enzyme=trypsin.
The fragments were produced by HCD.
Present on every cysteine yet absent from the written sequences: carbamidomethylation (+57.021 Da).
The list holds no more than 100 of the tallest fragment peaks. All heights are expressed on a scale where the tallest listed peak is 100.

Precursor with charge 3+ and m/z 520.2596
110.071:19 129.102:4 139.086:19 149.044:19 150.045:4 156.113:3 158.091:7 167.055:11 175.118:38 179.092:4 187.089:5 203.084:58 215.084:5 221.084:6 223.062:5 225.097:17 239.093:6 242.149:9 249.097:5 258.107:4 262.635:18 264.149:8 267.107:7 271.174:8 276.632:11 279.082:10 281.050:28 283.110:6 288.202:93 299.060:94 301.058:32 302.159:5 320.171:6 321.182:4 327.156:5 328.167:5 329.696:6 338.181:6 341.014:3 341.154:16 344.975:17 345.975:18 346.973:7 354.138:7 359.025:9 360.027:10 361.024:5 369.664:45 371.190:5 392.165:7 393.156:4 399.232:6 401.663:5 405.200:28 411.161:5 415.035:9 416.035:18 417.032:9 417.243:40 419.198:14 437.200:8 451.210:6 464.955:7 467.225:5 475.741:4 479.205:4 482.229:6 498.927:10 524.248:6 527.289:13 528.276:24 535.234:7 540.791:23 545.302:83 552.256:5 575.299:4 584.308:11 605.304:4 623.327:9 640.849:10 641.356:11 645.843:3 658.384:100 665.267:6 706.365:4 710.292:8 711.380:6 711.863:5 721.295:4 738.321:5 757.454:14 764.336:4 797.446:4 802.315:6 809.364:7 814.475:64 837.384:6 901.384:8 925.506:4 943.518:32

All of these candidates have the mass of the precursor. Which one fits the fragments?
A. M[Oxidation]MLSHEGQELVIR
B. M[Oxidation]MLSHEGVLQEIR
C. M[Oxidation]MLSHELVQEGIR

The peptide is M[Oxidation]MLSHEGVLQEIR (B).

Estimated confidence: 90%
Not ruled out: MM[Oxidation]LSHEGVLQEIR, 10%
Assigned peaks, taking the likeliest candidate:
110.071	imm(H)
158.091	y1-17
175.118	y1
215.084	b2-64
225.097	SH internal
242.149	LQ internal
249.097	HE-18 internal
258.107	QE internal
264.149	y4-18(2+)
267.107	HE internal
271.174	y2-17
279.082	b2
288.202	y2
320.171	LSH-18 internal
321.182	y5-17(2+)
328.167	b3-64
329.696	y5(2+)
338.181	LSH internal
354.138	SHE internal
371.190	LQE internal
392.165	b3
399.232	y3-18
401.663	b7(2+)
411.161	SHEG internal
417.243	y3
467.225	LSHE internal
498.927	parent-64(3+)
527.289	y4-18
528.276	y4-17
540.791	y9(2+)
545.302	y4
552.256	b5-64
575.299	y10-18(2+)
584.308	y10(2+)
640.849	y11(2+)
641.356	y5-17
658.384	y5
706.365	y12(2+)
738.321	b7-64
757.454	y6
797.446	y7-17
802.315	b7
814.475	y7
837.384	b8-64
901.384	b8
925.506	y8-18
943.518	y8